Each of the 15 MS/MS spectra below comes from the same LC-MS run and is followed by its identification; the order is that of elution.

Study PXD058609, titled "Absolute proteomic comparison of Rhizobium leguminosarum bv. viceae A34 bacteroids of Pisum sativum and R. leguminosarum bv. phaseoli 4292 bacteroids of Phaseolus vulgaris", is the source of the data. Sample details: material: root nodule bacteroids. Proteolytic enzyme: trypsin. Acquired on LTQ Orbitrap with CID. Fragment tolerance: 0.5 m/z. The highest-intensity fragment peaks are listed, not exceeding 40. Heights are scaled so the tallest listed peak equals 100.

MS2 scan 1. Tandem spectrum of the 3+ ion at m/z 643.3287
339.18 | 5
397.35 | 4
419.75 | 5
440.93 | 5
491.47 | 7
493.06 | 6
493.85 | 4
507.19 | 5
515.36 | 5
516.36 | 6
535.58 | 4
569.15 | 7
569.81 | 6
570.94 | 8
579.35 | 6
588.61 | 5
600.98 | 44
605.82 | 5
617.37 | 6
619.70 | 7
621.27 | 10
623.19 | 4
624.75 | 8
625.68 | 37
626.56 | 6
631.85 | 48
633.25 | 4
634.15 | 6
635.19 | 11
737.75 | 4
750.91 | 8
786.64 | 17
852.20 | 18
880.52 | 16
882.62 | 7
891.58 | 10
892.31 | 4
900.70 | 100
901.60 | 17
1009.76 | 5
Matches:
1) KPMATDTTTTGSTTTGTKK [0.90]
Intensity explained: 50%
Order not fixed by the main ion series: T5-T9, G11-T13, T14-K19
Assigned peaks:
339.18 | 5 [b3-H2O]
397.35 | 4 [?]
419.75 | 5 [?]
440.93 | 5 [y9(2+)]
491.47 | 7 [y10(2+)]
493.06 | 6 [?]
493.85 | 4 [?]
507.19 | 5 [?]
515.36 | 5 [?]
516.36 | 6 [?]
535.58 | 4 [?]
569.15 | 7 [?]
569.81 | 6 [?]
570.94 | 8 [?]
579.35 | 6 [?]
588.61 | 5 [?]
600.98 | 44 [y18(3+)]
605.82 | 5 [?]
617.37 | 6 [y6-H2O]
619.70 | 7 [?]
621.27 | 10 [?]
623.19 | 4 [?]
624.75 | 8 [?]
625.68 | 37 [?]
626.56 | 6 [?]
631.85 | 48 [?]
633.25 | 4 [?]
634.15 | 6 [?]
635.19 | 11 [y6]
737.75 | 4 [?]
750.91 | 8 [y15(2+)]
786.64 | 17 [y16(2+)]
852.20 | 18 [y17(2+)]
880.52 | 16 [y9]
882.62 | 7 [?]
891.58 | 10 [b18(2+) or y18-H2O(2+)]
892.31 | 4 [?]
900.70 | 100 [y18(2+)]
901.60 | 17 [?]
1009.76 | 5 [?]

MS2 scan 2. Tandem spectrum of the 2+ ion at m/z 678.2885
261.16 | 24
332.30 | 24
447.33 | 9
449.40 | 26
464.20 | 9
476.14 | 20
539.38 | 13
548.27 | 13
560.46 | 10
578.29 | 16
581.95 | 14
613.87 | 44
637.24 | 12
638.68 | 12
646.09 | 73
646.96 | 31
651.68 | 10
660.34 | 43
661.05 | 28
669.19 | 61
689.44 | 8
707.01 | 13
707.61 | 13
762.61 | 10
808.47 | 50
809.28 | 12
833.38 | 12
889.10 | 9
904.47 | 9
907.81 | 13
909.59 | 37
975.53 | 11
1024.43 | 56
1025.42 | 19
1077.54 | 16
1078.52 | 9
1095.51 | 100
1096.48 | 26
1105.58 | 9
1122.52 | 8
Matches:
1) MEADTTEESQSK [0.99]
Intensity explained: 58%
Order not fixed by the main ion series: M1-E2, S9-Q10, S11-K12
Assigned peaks:
261.16 | 24 [b2]
332.30 | 24 [b3]
447.33 | 9 [b4]
449.40 | 26 [y4]
464.20 | 9 [?]
476.14 | 20 [?]
539.38 | 13 [?]
548.27 | 13 [b5]
560.46 | 10 [?]
578.29 | 16 [y5]
581.95 | 14 [?]
613.87 | 44 [?]
637.24 | 12 [?]
638.68 | 12 [?]
646.09 | 73 [?]
646.96 | 31 [?]
651.68 | 10 [?]
660.34 | 43 [?]
661.05 | 28 [?]
669.19 | 61 [prec-H2O(2+)]
689.44 | 8 [y6-H2O]
707.01 | 13 [?]
707.61 | 13 [y6]
762.61 | 10 [?]
808.47 | 50 [y7]
809.28 | 12 [y7+i]
833.38 | 12 [?]
889.10 | 9 [?]
904.47 | 9 [?]
907.81 | 13 [?]
909.59 | 37 [y8]
975.53 | 11 [?]
1024.43 | 56 [y9]
1025.42 | 19 [y9+i]
1077.54 | 16 [y10-H2O]
1078.52 | 9 [y10-H2O+i]
1095.51 | 100 [y10]
1096.48 | 26 [y10+i]
1105.58 | 9 [b10-NH3]
1122.52 | 8 [b10]

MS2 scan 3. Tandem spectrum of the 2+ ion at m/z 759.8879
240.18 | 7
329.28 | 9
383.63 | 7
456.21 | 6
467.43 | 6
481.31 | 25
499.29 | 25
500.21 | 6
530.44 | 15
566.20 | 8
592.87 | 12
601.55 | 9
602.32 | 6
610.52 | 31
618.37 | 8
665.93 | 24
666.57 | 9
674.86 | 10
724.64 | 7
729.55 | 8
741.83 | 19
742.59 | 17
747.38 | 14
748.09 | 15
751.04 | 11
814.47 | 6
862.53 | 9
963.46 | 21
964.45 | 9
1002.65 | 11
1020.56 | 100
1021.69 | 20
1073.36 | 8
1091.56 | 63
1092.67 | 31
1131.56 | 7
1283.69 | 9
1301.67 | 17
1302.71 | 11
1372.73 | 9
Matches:
1) AVEKAGTDETEAVAK [0.99]
Intensity explained: 75%
Order not fixed by the main ion series: A12-V13
Assigned peaks:
240.18 | 7 [?]
329.28 | 9 [b7(2+)]
383.63 | 7 [?]
456.21 | 6 [?]
467.43 | 6 [?]
481.31 | 25 [b5-H2O]
499.29 | 25 [b5]
500.21 | 6 [b5+i]
530.44 | 15 [?]
566.20 | 8 [?]
592.87 | 12 [?]
601.55 | 9 [?]
602.32 | 6 [?]
610.52 | 31 [y12(2+)]
618.37 | 8 [y6]
665.93 | 24 [y13-H2O(2+)]
666.57 | 9 [?]
674.86 | 10 [y13(2+)]
724.64 | 7 [y14(2+)]
729.55 | 8 [?]
741.83 | 19 [?]
742.59 | 17 [?]
747.38 | 14 [y7]
748.09 | 15 [?]
751.04 | 11 [prec-H2O(2+)]
814.47 | 6 [?]
862.53 | 9 [y8]
963.46 | 21 [y9]
964.45 | 9 [y9+i]
1002.65 | 11 [b10]
1020.56 | 100 [y10]
1021.69 | 20 [y10+i]
1073.36 | 8 [?]
1091.56 | 63 [y11]
1092.67 | 31 [y11+i]
1131.56 | 7 [b11]
1283.69 | 9 [b13-H2O]
1301.67 | 17 [b13]
1302.71 | 11 [b13+i]
1372.73 | 9 [b14]

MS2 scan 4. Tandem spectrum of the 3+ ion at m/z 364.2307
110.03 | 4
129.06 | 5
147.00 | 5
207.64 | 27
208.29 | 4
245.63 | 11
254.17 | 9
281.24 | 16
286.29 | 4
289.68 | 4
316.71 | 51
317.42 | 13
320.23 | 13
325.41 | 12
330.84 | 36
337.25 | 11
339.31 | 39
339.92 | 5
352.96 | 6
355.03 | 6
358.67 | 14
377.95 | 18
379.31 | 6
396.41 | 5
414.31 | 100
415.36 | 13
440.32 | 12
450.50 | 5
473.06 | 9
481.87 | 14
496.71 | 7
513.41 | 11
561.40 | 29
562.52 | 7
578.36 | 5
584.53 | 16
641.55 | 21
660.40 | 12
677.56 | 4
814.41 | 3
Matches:
1) KAHLGAVPGLK [0.99]
Intensity explained: 60%
Order not fixed by the main ion series: A2-H3, G9-L10
Assigned peaks:
110.03 | 4 [immonium H]
129.06 | 5 [?]
147.00 | 5 [?]
207.64 | 27 [y4(2+)]
208.29 | 4 [?]
245.63 | 11 [?]
254.17 | 9 [b5(2+)]
281.24 | 16 [?]
286.29 | 4 [?]
289.68 | 4 [b6(2+)]
316.71 | 51 [?]
317.42 | 13 [y3]
320.23 | 13 [b3-NH3]
325.41 | 12 [?]
330.84 | 36 [?]
337.25 | 11 [b3]
339.31 | 39 [b7(2+)]
339.92 | 5 [?]
352.96 | 6 [?]
355.03 | 6 [?]
358.67 | 14 [prec-H2O(3+)]
377.95 | 18 [y8(2+)]
379.31 | 6 [?]
396.41 | 5 [y4-H2O]
414.31 | 100 [y4]
415.36 | 13 [y4+i]
440.32 | 12 [?]
450.50 | 5 [b4]
473.06 | 9 [b10(2+)]
481.87 | 14 [y10(2+)]
496.71 | 7 [?]
513.41 | 11 [y5]
561.40 | 29 [?]
562.52 | 7 [?]
578.36 | 5 [b6]
584.53 | 16 [y6]
641.55 | 21 [y7]
660.40 | 12 [?]
677.56 | 4 [b7]
814.41 | 3 [?]

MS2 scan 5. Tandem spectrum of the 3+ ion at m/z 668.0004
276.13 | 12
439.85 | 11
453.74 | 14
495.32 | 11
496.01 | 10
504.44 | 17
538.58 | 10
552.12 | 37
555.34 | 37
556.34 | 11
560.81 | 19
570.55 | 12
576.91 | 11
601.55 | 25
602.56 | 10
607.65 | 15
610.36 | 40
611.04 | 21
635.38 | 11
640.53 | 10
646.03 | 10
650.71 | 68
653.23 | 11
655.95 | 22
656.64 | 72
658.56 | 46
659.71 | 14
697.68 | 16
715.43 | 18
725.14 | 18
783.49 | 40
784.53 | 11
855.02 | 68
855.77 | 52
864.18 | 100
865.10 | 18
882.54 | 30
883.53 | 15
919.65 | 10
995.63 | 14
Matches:
1) FQGGHNAGHTLVIDGTSYK [0.90]
Intensity explained: 44%
Order not fixed by the main ion series: F1-Q2, H5-A7, G8-H9, I13-D14, G15-K19
Assigned peaks:
276.13 | 12 [b2]
439.85 | 11 [?]
453.74 | 14 [b9(2+)]
495.32 | 11 [b10-H2O(2+)]
496.01 | 10 [?]
504.44 | 17 [b10(2+)]
538.58 | 10 [y15(3+)]
552.12 | 37 [?]
555.34 | 37 [y5]
556.34 | 11 [y5+i]
560.81 | 19 [b11(2+)]
570.55 | 12 [?]
576.91 | 11 [?]
601.55 | 25 [b12-H2O(2+)]
602.56 | 10 [?]
607.65 | 15 [?]
610.36 | 40 [b12(2+)]
611.04 | 21 [?]
635.38 | 11 [?]
640.53 | 10 [?]
646.03 | 10 [y12(2+)]
650.71 | 68 [?]
653.23 | 11 [?]
655.95 | 22 [?]
656.64 | 72 [?]
658.56 | 46 [?]
659.71 | 14 [?]
697.68 | 16 [?]
715.43 | 18 [b14-H2O(2+)]
725.14 | 18 [?]
783.49 | 40 [y7]
784.53 | 11 [y7+i]
855.02 | 68 [?]
855.77 | 52 [?]
864.18 | 100 [y17(2+)]
865.10 | 18 [?]
882.54 | 30 [y8]
883.53 | 15 [y8+i]
919.65 | 10 [?]
995.63 | 14 [y9]

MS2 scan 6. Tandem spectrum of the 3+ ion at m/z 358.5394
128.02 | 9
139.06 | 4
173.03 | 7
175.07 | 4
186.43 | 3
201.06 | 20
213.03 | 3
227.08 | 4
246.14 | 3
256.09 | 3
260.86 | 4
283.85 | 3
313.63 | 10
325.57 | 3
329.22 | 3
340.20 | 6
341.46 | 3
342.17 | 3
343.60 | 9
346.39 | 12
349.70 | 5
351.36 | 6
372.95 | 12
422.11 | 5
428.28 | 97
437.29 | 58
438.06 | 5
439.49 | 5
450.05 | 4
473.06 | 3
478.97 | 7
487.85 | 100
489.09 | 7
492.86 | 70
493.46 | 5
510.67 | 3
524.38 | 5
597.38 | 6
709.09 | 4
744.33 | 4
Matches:
1) VTEFSHIIK [0.99]
Intensity explained: 58%
Order not fixed by the main ion series: S5-K9
Assigned peaks:
128.02 | 9 [?]
139.06 | 4 [?]
173.03 | 7 [a2]
175.07 | 4 [?]
186.43 | 3 [?]
201.06 | 20 [b2]
213.03 | 3 [?]
227.08 | 4 [?]
246.14 | 3 [?]
256.09 | 3 [?]
260.86 | 4 [?]
283.85 | 3 [?]
313.63 | 10 [?]
325.57 | 3 [?]
329.22 | 3 [?]
340.20 | 6 [?]
341.46 | 3 [?]
342.17 | 3 [?]
343.60 | 9 [?]
346.39 | 12 [?]
349.70 | 5 [?]
351.36 | 6 [?]
372.95 | 12 [y6(2+)]
422.11 | 5 [?]
428.28 | 97 [y7-H2O(2+)]
437.29 | 58 [y7(2+)]
438.06 | 5 [?]
439.49 | 5 [?]
450.05 | 4 [?]
473.06 | 3 [?]
478.97 | 7 [?]
487.85 | 100 [y8(2+)]
489.09 | 7 [?]
492.86 | 70 [?]
493.46 | 5 [?]
510.67 | 3 [?]
524.38 | 5 [?]
597.38 | 6 [y5]
709.09 | 4 [?]
744.33 | 4 [y6]

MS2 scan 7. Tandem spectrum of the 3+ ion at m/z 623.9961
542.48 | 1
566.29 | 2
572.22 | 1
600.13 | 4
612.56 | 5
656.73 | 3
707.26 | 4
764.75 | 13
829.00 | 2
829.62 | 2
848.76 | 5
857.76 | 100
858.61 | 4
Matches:
1) GVGEDTIDIANASRPINK [0.90]
Intensity explained: 85%
Order not fixed by the main ion series: G1-V2, G3-E4, D8-K18
Assigned peaks:
542.48 | 1 [?]
566.29 | 2 [?]
572.22 | 1 [?]
600.13 | 4 [y11(2+)]
612.56 | 5 [?]
656.73 | 3 [y12(2+)]
707.26 | 4 [y13(2+)]
764.75 | 13 [y14(2+)]
829.00 | 2 [?]
829.62 | 2 [?]
848.76 | 5 [?]
857.76 | 100 [y16(2+)]
858.61 | 4 [?]

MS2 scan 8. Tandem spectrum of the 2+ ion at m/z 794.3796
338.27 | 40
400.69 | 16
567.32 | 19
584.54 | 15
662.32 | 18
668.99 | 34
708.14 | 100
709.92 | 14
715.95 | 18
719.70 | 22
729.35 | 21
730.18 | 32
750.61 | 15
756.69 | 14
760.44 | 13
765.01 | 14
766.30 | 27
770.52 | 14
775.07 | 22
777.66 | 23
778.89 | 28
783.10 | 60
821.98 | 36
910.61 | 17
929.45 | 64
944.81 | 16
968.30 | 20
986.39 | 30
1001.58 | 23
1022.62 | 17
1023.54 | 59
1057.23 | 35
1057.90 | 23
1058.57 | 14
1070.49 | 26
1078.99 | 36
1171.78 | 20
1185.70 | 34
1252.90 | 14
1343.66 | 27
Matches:
1) MISAQGAEAYYEVR [0.90]
Intensity explained: 22%
Order not fixed by the main ion series: M1-I2, S3-A4, G6-A7, E8-A9, Y11-R14
Assigned peaks:
338.27 | 40 [?]
400.69 | 16 [?]
567.32 | 19 [?]
584.54 | 15 [y10-H2O(2+)]
662.32 | 18 [?]
668.99 | 34 [?]
708.14 | 100 [?]
709.92 | 14 [?]
715.95 | 18 [?]
719.70 | 22 [?]
729.35 | 21 [y5]
730.18 | 32 [?]
750.61 | 15 [?]
756.69 | 14 [?]
760.44 | 13 [a8]
765.01 | 14 [?]
766.30 | 27 [?]
770.52 | 14 [b8-H2O]
775.07 | 22 [?]
777.66 | 23 [?]
778.89 | 28 [?]
783.10 | 60 [?]
821.98 | 36 [?]
910.61 | 17 [?]
929.45 | 64 [y7]
944.81 | 16 [?]
968.30 | 20 [?]
986.39 | 30 [?]
1001.58 | 23 [?]
1022.62 | 17 [b10]
1023.54 | 59 [?]
1057.23 | 35 [y9]
1057.90 | 23 [?]
1058.57 | 14 [?]
1070.49 | 26 [?]
1078.99 | 36 [?]
1171.78 | 20 [?]
1185.70 | 34 [y10]
1252.90 | 14 [?]
1343.66 | 27 [y12]

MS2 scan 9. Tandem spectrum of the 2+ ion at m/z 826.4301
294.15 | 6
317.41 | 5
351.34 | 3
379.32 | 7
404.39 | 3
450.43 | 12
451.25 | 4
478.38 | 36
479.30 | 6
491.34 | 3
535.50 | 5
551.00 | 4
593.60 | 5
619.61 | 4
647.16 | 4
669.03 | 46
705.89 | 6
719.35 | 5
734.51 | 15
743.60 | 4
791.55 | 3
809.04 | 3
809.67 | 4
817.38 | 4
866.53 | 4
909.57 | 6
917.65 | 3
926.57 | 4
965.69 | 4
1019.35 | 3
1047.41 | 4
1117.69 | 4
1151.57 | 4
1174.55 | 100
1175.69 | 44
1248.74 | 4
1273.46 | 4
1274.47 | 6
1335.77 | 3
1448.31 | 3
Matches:
1) AIGHVPDNIEAMSLGK [0.99]
Intensity explained: 65%
Order not fixed by the main ion series: A1-I2, P6-I9, E10-A11, L14-K16
Assigned peaks:
294.15 | 6 [?]
317.41 | 5 [y3]
351.34 | 3 [a4]
379.32 | 7 [b4]
404.39 | 3 [y4]
450.43 | 12 [a5]
451.25 | 4 [?]
478.38 | 36 [b5]
479.30 | 6 [b5+i]
491.34 | 3 [?]
535.50 | 5 [y5]
551.00 | 4 [?]
593.60 | 5 [?]
619.61 | 4 [?]
647.16 | 4 [?]
669.03 | 46 [?]
705.89 | 6 [y13(2+)]
719.35 | 5 [?]
734.51 | 15 [y14(2+)]
743.60 | 4 [?]
791.55 | 3 [?]
809.04 | 3 [?]
809.67 | 4 [?]
817.38 | 4 [?]
866.53 | 4 [?]
909.57 | 6 [?]
917.65 | 3 [b9]
926.57 | 4 [?]
965.69 | 4 [?]
1019.35 | 3 [?]
1047.41 | 4 [?]
1117.69 | 4 [b11]
1151.57 | 4 [?]
1174.55 | 100 [y11]
1175.69 | 44 [y11+i]
1248.74 | 4 [b12]
1273.46 | 4 [?]
1274.47 | 6 [?]
1335.77 | 3 [b13]
1448.31 | 3 [?]

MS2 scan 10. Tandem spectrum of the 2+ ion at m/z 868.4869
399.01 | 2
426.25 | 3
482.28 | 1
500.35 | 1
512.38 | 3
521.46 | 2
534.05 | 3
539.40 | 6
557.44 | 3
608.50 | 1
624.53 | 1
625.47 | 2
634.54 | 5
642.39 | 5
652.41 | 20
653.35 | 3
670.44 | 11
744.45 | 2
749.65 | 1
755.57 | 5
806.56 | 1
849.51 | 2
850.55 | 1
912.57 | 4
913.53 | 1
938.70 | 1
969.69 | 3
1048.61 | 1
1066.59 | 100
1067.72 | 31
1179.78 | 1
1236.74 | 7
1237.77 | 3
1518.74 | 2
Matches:
1) IIGTDGLPGPAGGIEAVAK [0.90]
Intensity explained: 86%
Order not fixed by the main ion series: G3-D5, P10-A11, G12-K19
Assigned peaks:
399.01 | 2 [?]
426.25 | 3 [?]
482.28 | 1 [b5-H2O]
500.35 | 1 [?]
512.38 | 3 [?]
521.46 | 2 [?]
534.05 | 3 [y12(2+)]
539.40 | 6 [b6-H2O]
557.44 | 3 [b6]
608.50 | 1 [?]
624.53 | 1 [?]
625.47 | 2 [?]
634.54 | 5 [?]
642.39 | 5 [a7]
652.41 | 20 [b7-H2O]
653.35 | 3 [?]
670.44 | 11 [b7]
744.45 | 2 [y8]
749.65 | 1 [?]
755.57 | 5 [y17(2+)]
806.56 | 1 [?]
849.51 | 2 [?]
850.55 | 1 [?]
912.57 | 4 [y10]
913.53 | 1 [y10+i]
938.70 | 1 [?]
969.69 | 3 [y11]
1048.61 | 1 [y12-H2O]
1066.59 | 100 [y12]
1067.72 | 31 [y12+i]
1179.78 | 1 [?]
1236.74 | 7 [y14]
1237.77 | 3 [y14+i]
1518.74 | 2 [?]

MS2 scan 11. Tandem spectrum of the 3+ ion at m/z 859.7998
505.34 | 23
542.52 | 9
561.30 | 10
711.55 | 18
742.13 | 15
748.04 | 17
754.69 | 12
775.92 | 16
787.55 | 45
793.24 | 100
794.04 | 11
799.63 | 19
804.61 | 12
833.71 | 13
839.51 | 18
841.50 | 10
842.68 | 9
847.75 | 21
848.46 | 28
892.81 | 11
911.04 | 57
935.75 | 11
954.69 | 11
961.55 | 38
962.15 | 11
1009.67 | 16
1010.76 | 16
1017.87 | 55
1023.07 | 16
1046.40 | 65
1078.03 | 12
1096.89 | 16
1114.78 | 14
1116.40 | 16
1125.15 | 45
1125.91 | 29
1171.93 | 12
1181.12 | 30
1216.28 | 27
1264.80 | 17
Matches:
1) SIQGTGITPDIKVEEPLPQELQGK [0.90]
Intensity explained: 49%
Order not fixed by the main ion series: S1-I2, I7-D10, K12-E15, P18-G23
Assigned peaks:
505.34 | 23 [y9(2+)]
542.52 | 9 [?]
561.30 | 10 [?]
711.55 | 18 [b14-H2O(2+)]
742.13 | 15 [?]
748.04 | 17 [y13(2+)]
754.69 | 12 [?]
775.92 | 16 [b15-H2O(2+)]
787.55 | 45 [?]
793.24 | 100 [y22(3+)]
794.04 | 11 [?]
799.63 | 19 [y7]
804.61 | 12 [y14(2+)]
833.71 | 13 [b16(2+)]
839.51 | 18 [?]
841.50 | 10 [?]
842.68 | 9 [?]
847.75 | 21 [?]
848.46 | 28 [?]
892.81 | 11 [?]
911.04 | 57 [?]
935.75 | 11 [?]
954.69 | 11 [?]
961.55 | 38 [?]
962.15 | 11 [?]
1009.67 | 16 [y9]
1010.76 | 16 [?]
1017.87 | 55 [y18(2+)]
1023.07 | 16 [?]
1046.40 | 65 [y19(2+)]
1078.03 | 12 [?]
1096.89 | 16 [y20(2+)]
1114.78 | 14 [b21-H2O(2+)]
1116.40 | 16 [?]
1125.15 | 45 [y21(2+)]
1125.91 | 29 [?]
1171.93 | 12 [?]
1181.12 | 30 [?]
1216.28 | 27 [b23(2+)]
1264.80 | 17 [?]

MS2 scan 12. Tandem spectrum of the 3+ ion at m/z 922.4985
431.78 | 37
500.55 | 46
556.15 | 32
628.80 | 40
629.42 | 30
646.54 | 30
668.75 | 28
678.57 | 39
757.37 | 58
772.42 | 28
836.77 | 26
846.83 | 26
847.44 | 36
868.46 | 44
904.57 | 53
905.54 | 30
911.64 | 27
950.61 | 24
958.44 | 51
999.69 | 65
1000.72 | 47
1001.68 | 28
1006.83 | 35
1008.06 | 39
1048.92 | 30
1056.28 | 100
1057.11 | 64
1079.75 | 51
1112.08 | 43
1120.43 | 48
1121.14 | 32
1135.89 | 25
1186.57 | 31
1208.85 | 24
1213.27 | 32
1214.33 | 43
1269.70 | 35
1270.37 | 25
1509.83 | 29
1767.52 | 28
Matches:
1) GGILGEKVVLELADDAGEPKQGVSAANK [0.90]
Intensity explained: 36%
Order not fixed by the main ion series: G1-I3, G5-E6, V9-D15, A16-E18, P19-Q21, G22-K28
Assigned peaks:
431.78 | 37 [?]
500.55 | 46 [y10(2+)]
556.15 | 32 [?]
628.80 | 40 [y13(2+)]
629.42 | 30 [?]
646.54 | 30 [y7]
668.75 | 28 [?]
678.57 | 39 [?]
757.37 | 58 [?]
772.42 | 28 [?]
836.77 | 26 [?]
846.83 | 26 [y25(3+)]
847.44 | 36 [?]
868.46 | 44 [?]
904.57 | 53 [?]
905.54 | 30 [?]
911.64 | 27 [?]
950.61 | 24 [?]
958.44 | 51 [?]
999.69 | 65 [y10]
1000.72 | 47 [y10+i]
1001.68 | 28 [?]
1006.83 | 35 [y20(2+)]
1008.06 | 39 [?]
1048.92 | 30 [?]
1056.28 | 100 [y21(2+)]
1057.11 | 64 [?]
1079.75 | 51 [?]
1112.08 | 43 [?]
1120.43 | 48 [y22(2+)]
1121.14 | 32 [?]
1135.89 | 25 [?]
1186.57 | 31 [?]
1208.85 | 24 [b12 or b25-H2O(2+)]
1213.27 | 32 [y24(2+)]
1214.33 | 43 [?]
1269.70 | 35 [y25(2+)]
1270.37 | 25 [?]
1509.83 | 29 [b15]
1767.52 | 28 [?]

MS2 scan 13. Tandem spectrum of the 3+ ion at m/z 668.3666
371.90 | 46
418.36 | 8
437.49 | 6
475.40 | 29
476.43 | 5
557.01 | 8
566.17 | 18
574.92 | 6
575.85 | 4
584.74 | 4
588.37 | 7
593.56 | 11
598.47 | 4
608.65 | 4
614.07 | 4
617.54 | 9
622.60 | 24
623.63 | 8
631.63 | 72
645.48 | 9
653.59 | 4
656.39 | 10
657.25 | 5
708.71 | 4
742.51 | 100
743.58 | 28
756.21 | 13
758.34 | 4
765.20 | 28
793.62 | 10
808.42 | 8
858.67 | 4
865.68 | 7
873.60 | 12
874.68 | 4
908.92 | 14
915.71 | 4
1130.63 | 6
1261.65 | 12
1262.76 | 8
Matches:
1) KLLDQFLGSQMPGLGGSVR [0.99]
Intensity explained: 83%
Order not fixed by the main ion series: K1-Q5, F6-L7, S9-Q10, G16-S17, V18-R19
Assigned peaks:
371.90 | 46 [y8(2+)]
418.36 | 8 [y4]
437.49 | 6 [y9(2+)]
475.40 | 29 [y5]
476.43 | 5 [y5+i]
557.01 | 8 [b10-H2O(2+)]
566.17 | 18 [b10(2+)]
574.92 | 6 [?]
575.85 | 4 [?]
584.74 | 4 [?]
588.37 | 7 [y6]
593.56 | 11 [?]
598.47 | 4 [b5]
608.65 | 4 [?]
614.07 | 4 [?]
617.54 | 9 [?]
622.60 | 24 [b11-H2O(2+)]
623.63 | 8 [?]
631.63 | 72 [b11(2+)]
645.48 | 9 [y7]
653.59 | 4 [?]
656.39 | 10 [?]
657.25 | 5 [?]
708.71 | 4 [b13(2+)]
742.51 | 100 [y8]
743.58 | 28 [y8+i]
756.21 | 13 [b14-H2O(2+)]
758.34 | 4 [?]
765.20 | 28 [b14(2+)]
793.62 | 10 [b15(2+)]
808.42 | 8 [?]
858.67 | 4 [b7]
865.68 | 7 [b17(2+)]
873.60 | 12 [y9]
874.68 | 4 [y9+i]
908.92 | 14 [?]
915.71 | 4 [b8]
1130.63 | 6 [b10]
1261.65 | 12 [b11]
1262.76 | 8 [b11+i]

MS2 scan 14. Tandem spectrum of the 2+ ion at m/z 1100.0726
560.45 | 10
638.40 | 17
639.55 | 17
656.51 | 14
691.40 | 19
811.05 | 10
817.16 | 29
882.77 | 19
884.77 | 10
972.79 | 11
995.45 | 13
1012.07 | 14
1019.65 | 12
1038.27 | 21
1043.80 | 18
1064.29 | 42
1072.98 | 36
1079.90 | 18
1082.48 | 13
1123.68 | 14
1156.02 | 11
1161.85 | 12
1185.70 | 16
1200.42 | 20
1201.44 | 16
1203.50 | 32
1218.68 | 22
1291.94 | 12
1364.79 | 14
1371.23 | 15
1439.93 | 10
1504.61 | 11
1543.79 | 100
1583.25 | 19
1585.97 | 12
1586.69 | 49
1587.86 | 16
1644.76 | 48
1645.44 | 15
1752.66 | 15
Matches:
1) NLTLLTPEVQASDAWLGGGEK [0.90]
Intensity explained: 31%
Order not fixed by the main ion series: N1-L5, P7-V9, Q10-A11, S12-W15, L16-K21
Assigned peaks:
560.45 | 10 [y6]
638.40 | 17 [b6-H2O]
639.55 | 17 [b6-NH3]
656.51 | 14 [b6]
691.40 | 19 [?]
811.05 | 10 [?]
817.16 | 29 [?]
882.77 | 19 [?]
884.77 | 10 [?]
972.79 | 11 [?]
995.45 | 13 [?]
1012.07 | 14 [?]
1019.65 | 12 [y10]
1038.27 | 21 [?]
1043.80 | 18 [?]
1064.29 | 42 [?]
1072.98 | 36 [?]
1079.90 | 18 [?]
1082.48 | 13 [?]
1123.68 | 14 [?]
1156.02 | 11 [?]
1161.85 | 12 [?]
1185.70 | 16 [?]
1200.42 | 20 [?]
1201.44 | 16 [?]
1203.50 | 32 [?]
1218.68 | 22 [y12]
1291.94 | 12 [?]
1364.79 | 14 [b13-H2O]
1371.23 | 15 [?]
1439.93 | 10 [?]
1504.61 | 11 [?]
1543.79 | 100 [y15]
1583.25 | 19 [?]
1585.97 | 12 [?]
1586.69 | 49 [?]
1587.86 | 16 [?]
1644.76 | 48 [y16]
1645.44 | 15 [?]
1752.66 | 15 [?]

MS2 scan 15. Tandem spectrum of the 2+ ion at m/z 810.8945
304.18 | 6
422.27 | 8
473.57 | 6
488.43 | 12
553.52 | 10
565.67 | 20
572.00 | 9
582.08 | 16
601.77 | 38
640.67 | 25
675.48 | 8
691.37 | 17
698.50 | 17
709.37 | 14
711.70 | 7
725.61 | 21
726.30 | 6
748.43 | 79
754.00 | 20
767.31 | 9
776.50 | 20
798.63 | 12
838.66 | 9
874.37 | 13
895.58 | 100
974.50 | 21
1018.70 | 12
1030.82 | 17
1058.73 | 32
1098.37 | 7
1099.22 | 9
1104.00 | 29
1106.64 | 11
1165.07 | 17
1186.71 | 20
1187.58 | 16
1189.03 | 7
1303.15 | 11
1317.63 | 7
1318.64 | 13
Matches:
1) FGDDQYFFLLAER [0.99]
Intensity explained: 43%
Order not fixed by the main ion series: F1-D4, L10-A11, E12-R13
Assigned peaks:
304.18 | 6 [y2]
422.27 | 8 [?]
473.57 | 6 [?]
488.43 | 12 [y4]
553.52 | 10 [?]
565.67 | 20 [?]
572.00 | 9 [?]
582.08 | 16 [?]
601.77 | 38 [y5]
640.67 | 25 [?]
675.48 | 8 [?]
691.37 | 17 [?]
698.50 | 17 [?]
709.37 | 14 [?]
711.70 | 7 [?]
725.61 | 21 [?]
726.30 | 6 [b6]
748.43 | 79 [y6]
754.00 | 20 [?]
767.31 | 9 [?]
776.50 | 20 [?]
798.63 | 12 [?]
838.66 | 9 [?]
874.37 | 13 [?]
895.58 | 100 [y7]
974.50 | 21 [?]
1018.70 | 12 [?]
1030.82 | 17 [?]
1058.73 | 32 [y8]
1098.37 | 7 [?]
1099.22 | 9 [?]
1104.00 | 29 [?]
1106.64 | 11 [?]
1165.07 | 17 [?]
1186.71 | 20 [y9]
1187.58 | 16 [y9+i]
1189.03 | 7 [?]
1303.15 | 11 [?]
1317.63 | 7 [b11]
1318.64 | 13 [?]